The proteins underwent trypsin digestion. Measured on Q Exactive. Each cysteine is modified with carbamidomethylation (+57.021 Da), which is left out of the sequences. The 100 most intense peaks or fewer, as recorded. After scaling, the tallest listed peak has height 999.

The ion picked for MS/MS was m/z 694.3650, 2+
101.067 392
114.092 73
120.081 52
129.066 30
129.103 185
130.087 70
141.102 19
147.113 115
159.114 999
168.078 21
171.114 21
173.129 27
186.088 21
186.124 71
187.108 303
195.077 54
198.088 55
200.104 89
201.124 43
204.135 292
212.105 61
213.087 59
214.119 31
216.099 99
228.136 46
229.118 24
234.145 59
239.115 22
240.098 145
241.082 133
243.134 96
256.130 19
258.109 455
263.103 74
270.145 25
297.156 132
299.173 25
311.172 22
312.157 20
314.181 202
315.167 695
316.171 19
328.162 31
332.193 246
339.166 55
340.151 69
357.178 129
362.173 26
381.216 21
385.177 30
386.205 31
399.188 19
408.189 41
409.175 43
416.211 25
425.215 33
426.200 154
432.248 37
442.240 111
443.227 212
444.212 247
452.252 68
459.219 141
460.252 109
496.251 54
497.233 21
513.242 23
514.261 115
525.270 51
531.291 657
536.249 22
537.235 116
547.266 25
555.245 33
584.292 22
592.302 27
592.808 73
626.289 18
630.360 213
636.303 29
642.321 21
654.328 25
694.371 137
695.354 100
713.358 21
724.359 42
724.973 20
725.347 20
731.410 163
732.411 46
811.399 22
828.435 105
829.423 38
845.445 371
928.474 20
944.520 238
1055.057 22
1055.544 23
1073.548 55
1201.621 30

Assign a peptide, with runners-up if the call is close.
SVQEVNTVAQQGK (confidence 99%)

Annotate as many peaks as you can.
129.10 → y1-H2O
130.09 → y1-NH3
147.11 → y1
159.11 → a2
171.11 → VA internal
173.13 → TV-CO internal
186.09 → QG internal
186.12 → y2-H2O
187.11 → b2
198.09 → NT-H2O internal
200.10 → AQ internal
201.12 → TV internal
204.14 → y2
214.12 → VN internal
216.10 → NT internal
228.14 → VQ internal
229.12 → EV internal
240.10 → QE-H2O internal
258.11 → QE internal
297.16 → b3-H2O
299.17 → VAQ internal
314.18 → y3-H2O
315.17 → b3
316.17 → b3 M+1
328.16 → AQQ internal
332.19 → y3
339.17 → VQE-H2O internal
357.18 → VQE internal
386.21 → NTVA internal
426.20 → b4-H2O
442.24 → y4-H2O
443.23 → y4-NH3
444.21 → b4
460.25 → y4
514.26 → y5-NH3
525.27 → b5-H2O
531.29 → y5
592.30 → y11-H2O²⁺
592.81 → y11-NH3²⁺
630.36 → y6
731.41 → y7
732.41 → y7 M+1
845.45 → y8
928.47 → b9
944.52 → y9
1055.54 → y10-H2O
1201.62 → y11

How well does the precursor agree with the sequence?
The error is +3.7 ppm, given a calculated m/z of 694.3624.